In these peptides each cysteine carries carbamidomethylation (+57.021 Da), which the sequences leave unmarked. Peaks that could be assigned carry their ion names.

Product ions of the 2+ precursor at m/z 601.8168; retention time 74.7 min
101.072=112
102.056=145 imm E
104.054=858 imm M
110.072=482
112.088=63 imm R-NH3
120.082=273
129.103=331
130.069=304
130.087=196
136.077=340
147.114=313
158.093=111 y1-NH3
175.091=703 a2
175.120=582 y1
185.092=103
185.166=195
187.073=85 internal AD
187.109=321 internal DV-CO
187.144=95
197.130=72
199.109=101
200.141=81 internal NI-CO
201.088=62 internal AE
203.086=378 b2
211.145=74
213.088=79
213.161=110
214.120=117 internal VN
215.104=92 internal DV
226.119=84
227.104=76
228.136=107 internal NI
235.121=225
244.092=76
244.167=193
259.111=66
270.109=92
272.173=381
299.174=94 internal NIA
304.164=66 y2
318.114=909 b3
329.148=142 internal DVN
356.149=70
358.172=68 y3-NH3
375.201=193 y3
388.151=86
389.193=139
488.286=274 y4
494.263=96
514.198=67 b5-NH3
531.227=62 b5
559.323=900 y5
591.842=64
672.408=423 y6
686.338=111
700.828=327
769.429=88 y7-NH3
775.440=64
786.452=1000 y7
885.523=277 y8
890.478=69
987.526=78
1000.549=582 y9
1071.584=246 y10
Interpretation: MADVNIALAER (confidence 99%)
Modifications: none
Chemical formula: C50H87N15O17S
Explained intensity: 62%
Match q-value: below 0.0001
Taxon: Candida albicans
Stretches of unproven order: none

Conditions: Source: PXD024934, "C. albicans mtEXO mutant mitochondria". The sample was sourced from Candida albicans. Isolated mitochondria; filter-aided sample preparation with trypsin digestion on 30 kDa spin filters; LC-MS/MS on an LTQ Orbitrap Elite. The sample: material: isolated mitochondria; extract: FASP trypsin digest. The proteins were cleaved with trypsin. Instrument = LTQ Orbitrap Elite; fragmentation = HCD.